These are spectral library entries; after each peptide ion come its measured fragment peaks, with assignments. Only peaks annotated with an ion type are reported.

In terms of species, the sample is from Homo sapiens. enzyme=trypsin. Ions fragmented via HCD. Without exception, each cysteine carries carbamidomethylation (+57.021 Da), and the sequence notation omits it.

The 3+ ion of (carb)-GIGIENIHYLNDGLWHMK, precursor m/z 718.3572
(110.071, 11) "immonium H"|(136.075, 16) "immonium Y"|(143.118, 28) "internal-IG-CO"|(147.112, 4) "y(1)"|(171.112, 11) "internal-IG"|(186.123, 10) "a(2)"|
(214.118, 30) "b(2)"|(271.139, 50) "b(3)"|(277.154, 3) "internal-YL"|(278.152, 4) "y(2)"|(414.197, 4) "internal-GIEN"|(415.211, 4) "y(3)"|
(647.321, 4) "y(16)^3"|(707.339, 9) "y(11)^2"|(712.358, 4) "precursor-H2O^3"|(763.877, 4) "y(12)^2"|(771.392, 10) "y(6)"|(820.901, 11) "y(13)^2"|
(876.416, 13) "y(14)-H2O^2"|(885.424, 37) "y(14)^2"|(941.964, 15) "y(15)^2"|(961.462, 8) "y(16)-H2O^2"|(970.475, 100) "y(16)^2"|(1000.460, 8) "y(8)"|
(1113.544, 12) "y(9)"|(1413.663, 8) "y(11)"
P(correct): 99%

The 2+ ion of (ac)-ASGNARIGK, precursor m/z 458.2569
(114.056, 29) "b(1)"|(129.103, 26) "y(1)-H2O"|(130.087, 17) "y(1)-NH3"|(147.114, 23) "y(1)"|(183.077, 10) "b(2)-H2O"|(186.125, 4) "y(2)-H2O"|
(201.088, 14) "b(2)"|(204.135, 16) "y(2)"|(240.098, 12) "b(3)-H2O"|(329.705, 5) "y(6)^2"|(358.215, 33) "y(7)^2"|(393.218, 13) "y(8)-NH3^2"|
(401.732, 100) "y(8)^2"|(449.252, 21) "precursor-H2O^2"|(473.318, 13) "y(4)"|(544.361, 24) "y(5)"|(599.293, 5) "b(6)"|(641.371, 5) "y(6)-NH3"|
(658.406, 23) "y(6)"|(715.422, 33) "y(7)"|(769.395, 5) "b(8)"|(785.431, 9) "y(8)-NH3"|(802.456, 46) "y(8)"
P(correct): 99%

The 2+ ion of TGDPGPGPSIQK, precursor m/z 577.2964
(101.071, 3) "immonium Q"|(127.086, 5) "internal-PG-CO"|(129.102, 11) "y(1)-H2O"|(130.086, 5) "y(1)-NH3"|(131.081, 7) "a(2)"|(147.113, 16) "y(1)"|
(155.081, 19) "internal-PG"|(159.076, 22) "b(2)"|(185.092, 6) "internal-PS"|(213.087, 4) "internal-DP"|(256.091, 4) "b(3)-H2O"|(257.159, 4) "y(2)-H2O"|
(258.144, 8) "y(2)-NH3"|(270.110, 5) "internal-GDP"|(274.103, 49) "b(3)"|(275.170, 9) "y(2)"|(309.154, 3) "internal-PGPG"|(363.710, 31) "y(7)^2"|
(392.221, 13) "y(8)^2"|(428.176, 9) "b(5)"|(440.747, 100) "y(9)^2"|(493.242, 4) "internal-PGPGPS"|(498.258, 7) "y(10)^2"|(572.341, 11) "y(5)"|
(580.305, 3) "internal-PGPSIQ"|(582.252, 3) "b(7)"|(629.361, 12) "y(6)"|(726.414, 55) "y(7)"|(783.434, 58) "y(8)"|(880.487, 65) "y(9)"
P(correct): 99%

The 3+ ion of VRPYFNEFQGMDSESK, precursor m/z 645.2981
(101.072, 12) "immonium Q"|(102.056, 10) "immonium E"|(120.081, 100) "immonium F"|(129.103, 9) "y(1)-H2O"|(130.087, 5) "y(1)-NH3"|(136.076, 9) "immonium Y"|
(147.113, 7) "y(1)"|(234.146, 10) "y(2)"|(239.151, 12) "b(2)-NH3"|(256.177, 9) "b(2)"|(450.221, 7) "y(4)"|(453.728, 5) "b(7)^2"|
(516.295, 6) "b(4)"|(565.248, 6) "y(5)"|(663.362, 7) "b(5)"|(753.308, 28) "y(7)"|(777.405, 11) "b(6)"|(864.341, 14) "y(8)-NH3"|
(878.452, 7) "a(7)"|(881.367, 9) "y(8)"|(906.448, 27) "b(7)"|(1028.438, 5) "y(9)"|(1053.512, 6) "b(8)"
P(correct): 99%